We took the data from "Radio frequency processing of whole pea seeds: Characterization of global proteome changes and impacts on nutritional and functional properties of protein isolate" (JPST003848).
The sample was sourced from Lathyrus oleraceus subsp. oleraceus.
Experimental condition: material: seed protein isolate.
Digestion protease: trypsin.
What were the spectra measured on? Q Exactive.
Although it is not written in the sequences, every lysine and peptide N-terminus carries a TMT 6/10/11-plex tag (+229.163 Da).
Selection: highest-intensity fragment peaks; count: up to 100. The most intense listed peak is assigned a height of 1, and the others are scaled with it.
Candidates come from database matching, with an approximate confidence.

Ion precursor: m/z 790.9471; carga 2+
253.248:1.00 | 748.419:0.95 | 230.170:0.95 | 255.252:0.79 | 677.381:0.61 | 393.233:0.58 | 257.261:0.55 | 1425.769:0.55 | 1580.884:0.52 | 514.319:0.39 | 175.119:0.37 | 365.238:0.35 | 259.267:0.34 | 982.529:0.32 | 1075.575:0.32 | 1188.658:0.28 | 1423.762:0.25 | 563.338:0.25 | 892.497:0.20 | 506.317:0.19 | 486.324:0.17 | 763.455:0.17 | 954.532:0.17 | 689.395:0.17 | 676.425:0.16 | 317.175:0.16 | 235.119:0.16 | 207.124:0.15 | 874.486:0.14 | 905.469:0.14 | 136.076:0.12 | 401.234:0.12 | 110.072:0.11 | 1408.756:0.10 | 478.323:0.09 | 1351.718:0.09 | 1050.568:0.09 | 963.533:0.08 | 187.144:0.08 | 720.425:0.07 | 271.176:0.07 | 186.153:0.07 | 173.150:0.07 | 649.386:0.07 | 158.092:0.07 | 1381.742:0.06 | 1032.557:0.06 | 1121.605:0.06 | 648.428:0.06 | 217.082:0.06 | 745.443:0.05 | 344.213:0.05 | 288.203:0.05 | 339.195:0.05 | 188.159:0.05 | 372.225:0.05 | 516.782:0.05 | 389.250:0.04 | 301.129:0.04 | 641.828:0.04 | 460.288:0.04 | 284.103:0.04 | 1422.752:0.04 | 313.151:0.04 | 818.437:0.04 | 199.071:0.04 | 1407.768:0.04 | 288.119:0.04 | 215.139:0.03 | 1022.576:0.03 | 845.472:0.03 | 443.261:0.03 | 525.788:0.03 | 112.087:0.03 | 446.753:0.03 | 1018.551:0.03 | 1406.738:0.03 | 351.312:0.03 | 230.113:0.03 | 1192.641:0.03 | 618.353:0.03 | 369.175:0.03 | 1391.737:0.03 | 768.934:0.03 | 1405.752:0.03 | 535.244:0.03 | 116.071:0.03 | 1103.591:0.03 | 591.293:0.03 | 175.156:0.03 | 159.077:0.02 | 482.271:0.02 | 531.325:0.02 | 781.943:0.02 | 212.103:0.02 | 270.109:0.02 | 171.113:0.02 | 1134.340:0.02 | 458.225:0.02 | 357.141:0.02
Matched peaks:
| m/z | ion |
|---|---|
| 175.119 | y1 |
| 288.203 | y2 |
| 389.250 | y3 |
| 460.288 | y4 |
| 531.325 | y5 |
| 618.353 | y6 |
| 689.395 | y7 |
| 818.437 | y8 |
| 905.469 | y9 |
| 1018.551 | y10 |
| 1075.575 | y11 |
| 1188.658 | y12 |
| 393.233 | b1 |
| 506.317 | b2 |
| 563.338 | b3 |
| 676.425 | b4 |
| 763.455 | b5 |
| 892.497 | b6 |
| 963.533 | b7 |
| 1050.568 | b8 |
| 1121.605 | b9 |
| 1192.641 | b10 |
| 158.092 | y1-NH3 |
| 271.176 | y2-NH3 |
| 372.225 | y3-NH3 |
| 443.261 | y4-NH3 |
| 745.443 | b5-H2O |
| 874.486 | b6-H2O |
| 1032.557 | b8-H2O |
| 1103.591 | b9-H2O |
| 365.238 | a1 |
| 478.323 | a2 |
| 648.428 | a4 |
| 1022.576 | a8 |
| 781.943 | precursor-H2O^2+ |
| 1580.884 | precursor |
| 212.103 | int(ASA-H2O) |
| 230.113 | int(ASA) |
| 270.109 | int(SEA-H2O) |
| 288.119 | int(SEA) |
| 112.087 | immonium R-NH3 |
| 136.076 | immonium Y |
| 230.170 | whole tag |
Best hit: YIGLSEASAATIR - firm
Formula: C67[13C]4H118N17[15N]O22
Error: +1.5 ppm
Bonds covered: 12 of 12
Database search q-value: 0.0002
Measured neutral mass: 1579.880 Da